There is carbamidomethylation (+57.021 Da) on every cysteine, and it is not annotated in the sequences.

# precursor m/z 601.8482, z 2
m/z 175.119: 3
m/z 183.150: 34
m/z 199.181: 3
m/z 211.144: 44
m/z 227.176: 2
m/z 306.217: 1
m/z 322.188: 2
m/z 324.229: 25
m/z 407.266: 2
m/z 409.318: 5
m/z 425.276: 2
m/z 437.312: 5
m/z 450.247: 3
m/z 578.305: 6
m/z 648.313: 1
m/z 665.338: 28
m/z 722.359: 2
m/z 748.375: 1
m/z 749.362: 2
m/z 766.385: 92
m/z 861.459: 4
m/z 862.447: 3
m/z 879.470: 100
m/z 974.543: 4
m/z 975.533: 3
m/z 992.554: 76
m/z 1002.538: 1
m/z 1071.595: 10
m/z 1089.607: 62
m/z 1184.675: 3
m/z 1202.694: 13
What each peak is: 175.119 [y(1)], 322.188 [y(2)], 450.247 [y(3)], 578.305 [y(4)], 665.338 [y(5)], 766.385 [y(6)], 879.470 [y(7)], 992.554 [y(8)], 1089.607 [y(9)], 211.144 [b(2)], 324.229 [b(3)], 437.312 [b(4)], 648.313 [y(5)-NH3], 748.375 [y(6)-H2O], 749.362 [y(6)-NH3], 861.459 [y(7)-H2O], 862.447 [y(7)-NH3], 974.543 [y(8)-H2O], 975.533 [y(8)-NH3], 1071.595 [y(9)-H2O], 306.217 [b(3)-H2O], 183.150 [a(2)], 409.318 [a(4)], 1202.694 [prec], 199.181 [internal LL-CO], 227.176 [internal LL], 425.276 [internal PLLT]
Match: LPLLTSQQFR
Conf.: very high
Formula: C55H91N15O15
Calculated mass: 1201.6819 Da
Explained intensity: 99%
Bonds covered: 9 of 9
Stretches of unproven order: none

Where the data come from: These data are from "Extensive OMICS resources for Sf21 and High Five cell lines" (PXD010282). The study's record names Spodoptera frugiperda and Trichoplusia ni. The digest was prepared with trypsin. These are deconvoluted peaks, so an ion of higher charge, the precursor included, can appear at its 1+ m/z.